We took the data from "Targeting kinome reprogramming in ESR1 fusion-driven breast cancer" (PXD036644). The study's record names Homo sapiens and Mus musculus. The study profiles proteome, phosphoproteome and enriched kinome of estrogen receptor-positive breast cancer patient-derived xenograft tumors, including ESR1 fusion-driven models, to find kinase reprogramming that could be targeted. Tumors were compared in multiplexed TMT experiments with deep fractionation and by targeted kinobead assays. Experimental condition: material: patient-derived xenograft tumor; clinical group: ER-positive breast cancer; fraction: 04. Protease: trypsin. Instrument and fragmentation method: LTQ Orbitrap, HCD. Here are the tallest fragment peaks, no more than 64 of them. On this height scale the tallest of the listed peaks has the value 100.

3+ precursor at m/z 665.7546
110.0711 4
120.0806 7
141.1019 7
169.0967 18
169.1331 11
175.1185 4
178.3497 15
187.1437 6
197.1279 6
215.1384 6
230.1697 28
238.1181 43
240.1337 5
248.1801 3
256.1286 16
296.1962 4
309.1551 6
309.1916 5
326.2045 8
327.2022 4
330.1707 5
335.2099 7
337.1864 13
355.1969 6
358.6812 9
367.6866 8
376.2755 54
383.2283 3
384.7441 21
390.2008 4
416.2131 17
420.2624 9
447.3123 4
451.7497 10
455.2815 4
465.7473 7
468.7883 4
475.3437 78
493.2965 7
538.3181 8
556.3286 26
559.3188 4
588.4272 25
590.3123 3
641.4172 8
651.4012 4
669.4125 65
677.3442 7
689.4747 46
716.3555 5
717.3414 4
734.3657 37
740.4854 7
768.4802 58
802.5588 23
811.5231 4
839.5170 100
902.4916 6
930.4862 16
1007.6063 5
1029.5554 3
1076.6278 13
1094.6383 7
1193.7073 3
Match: (tmt)-GPATLVAPASVITIVK(tmt) (confident, 99%)
Formula: C87[13C]8H165N19[15N]2O24
Mass error: -6.3 ppm
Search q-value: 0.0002
From protein: Transcription factor MafF (MAFF, Q9ULX9)
Taxon: Homo sapiens
Residues whose order the peaks leave open: G1-A3, P8-A9
What each peak is:
y1: 376.28
y2: 475.34
y3: 588.43
y4: 689.47
y5: 802.56
b3: 455.28
b4: 556.33
b5: 669.41
b6: 768.48
b7: 839.52
b9: 1007.61
b10: 1094.64
b11: 1193.71
b4-H2O: 538.32
b5-H2O: 651.40
b10-H2O: 1076.63
a5: 641.42
a6: 740.49
a7: 811.52
int. PA-CO: 141.10
int. PA: 169.10
int. TL-CO: 187.14
int. TL-H2O: 197.13
int. TL: 215.14
int. PAS-H2O: 238.12
int. APA: 240.13
int. PAS: 256.13
int. PASV: 355.20
int. PATL: 383.23
whole tag: 230.17